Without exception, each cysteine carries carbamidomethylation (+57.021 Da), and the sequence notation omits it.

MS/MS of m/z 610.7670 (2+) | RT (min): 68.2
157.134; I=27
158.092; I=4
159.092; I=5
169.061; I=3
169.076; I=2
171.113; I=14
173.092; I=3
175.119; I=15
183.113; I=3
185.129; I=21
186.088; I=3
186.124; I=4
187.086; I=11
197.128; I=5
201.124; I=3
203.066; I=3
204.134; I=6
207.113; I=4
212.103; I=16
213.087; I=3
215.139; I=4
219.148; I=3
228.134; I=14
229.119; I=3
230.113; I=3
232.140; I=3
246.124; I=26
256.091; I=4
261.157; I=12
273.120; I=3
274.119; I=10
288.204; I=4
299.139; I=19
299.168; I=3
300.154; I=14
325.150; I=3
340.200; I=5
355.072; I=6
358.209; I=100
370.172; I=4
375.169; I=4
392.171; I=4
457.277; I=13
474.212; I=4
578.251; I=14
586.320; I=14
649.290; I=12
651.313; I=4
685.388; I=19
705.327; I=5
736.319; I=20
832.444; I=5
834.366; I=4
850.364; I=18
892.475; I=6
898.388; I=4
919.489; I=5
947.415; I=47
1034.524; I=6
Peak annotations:
* 175.119 = y1
* 232.140 = y2
* 392.171 = y3
* 578.251 = y4
* 649.290 = y5
* 325.150 = y5²⁺
* 736.319 = y6
* 850.364 = y7
* 947.415 = y8
* 474.212 = y8²⁺
* 274.119 = b2
* 158.092 = y1-NH3
* 246.124 = a2
* 273.120 = NSA internal
* 370.172 = PNSA internal
* 159.092 = imm(W)
Interpretation: SWPNSAWCGR
Confidence: 0.99
Modifications: only the fixed ones
Chemical formula: C53H73N17O15S
Theoretical neutral mass: 1219.5193 Da
Precursor error: +0.1 ppm
Share of listed intensity explained: 32%
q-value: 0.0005
Protein match: Chitin-binding type-3 domain-containing protein (THAPSDRAFT_bd1880, B8LEM7)
Position in protein: 224-233
Precursor neutral mass: 1219.519 Da
Apparently also in the isolation window: LADSFVEVPGGK [z=2] - b2 185.129, y2 204.134, y3 261.157, b3 300.154, y4 358.209, y5 457.277, y6 586.320, y7 685.388, y9 919.489

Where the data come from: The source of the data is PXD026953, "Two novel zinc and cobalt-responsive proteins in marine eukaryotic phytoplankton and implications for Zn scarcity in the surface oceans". Sample details: organism: Thalassiosira pseudonana; strain: CCMP1335; material: whole cells; treatment: cobalt added (no zinc); time: log phase; medium: EDTA-buffered trace metal seawater medium. The proteins were cleaved with trypsin. Note that the instrument was Q Exactive.